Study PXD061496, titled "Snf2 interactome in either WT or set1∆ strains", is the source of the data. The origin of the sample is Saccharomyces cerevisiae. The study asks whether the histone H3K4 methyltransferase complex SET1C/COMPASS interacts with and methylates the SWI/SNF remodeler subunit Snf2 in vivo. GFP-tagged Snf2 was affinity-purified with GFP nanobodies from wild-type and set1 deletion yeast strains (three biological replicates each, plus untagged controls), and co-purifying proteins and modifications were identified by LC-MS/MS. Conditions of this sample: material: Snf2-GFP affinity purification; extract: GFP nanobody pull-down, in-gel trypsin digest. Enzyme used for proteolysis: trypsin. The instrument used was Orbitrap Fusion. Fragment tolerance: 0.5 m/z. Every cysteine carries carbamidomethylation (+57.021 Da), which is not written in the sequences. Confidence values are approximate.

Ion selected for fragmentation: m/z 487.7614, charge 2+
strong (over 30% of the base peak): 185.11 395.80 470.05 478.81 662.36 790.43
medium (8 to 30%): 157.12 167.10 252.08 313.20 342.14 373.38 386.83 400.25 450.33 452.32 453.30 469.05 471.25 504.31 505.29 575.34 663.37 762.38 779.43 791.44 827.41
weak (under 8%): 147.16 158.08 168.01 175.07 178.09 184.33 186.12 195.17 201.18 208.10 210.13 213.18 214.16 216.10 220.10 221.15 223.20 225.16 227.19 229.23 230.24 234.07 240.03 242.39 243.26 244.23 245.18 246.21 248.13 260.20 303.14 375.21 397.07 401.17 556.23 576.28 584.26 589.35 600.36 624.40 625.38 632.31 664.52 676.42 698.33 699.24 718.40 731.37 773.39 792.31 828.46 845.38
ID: AIQSAES(+27.99)IK, probability 90%
Modified residues: formylation on S7
Calculated monoisotopic mass: 973.5080 Da
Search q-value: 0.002
Source protein: SWI/SNF complex subunit SWI3 (SWI3, P32591)
Species: Saccharomyces cerevisiae
Measured neutral mass: 973.508 Da
Order not fixed by the main ion series: none
Interpreted peaks: 147.16 is y1, 157.12 is a2, 167.10 is b2-H2O, 185.11 is b2, 260.20 is y2, 313.20 is b3, 375.21 is y3, 386.83 is y7-H2O 2+, 395.80 is y7 2+, 400.25 is b4, 452.32 is y8 2+, 453.30 is b5-H2O, 478.81 is prec-H2O 2+, 504.31 is y4, 575.34 is y5, 576.28 is y5 isotope, 600.36 is b6, 662.36 is y6, 663.37 is y6 isotope, 698.33 is b7-NH3, 773.39 is y7-NH3, 790.43 is y7, 791.44 is y7 isotope, 828.46 is b8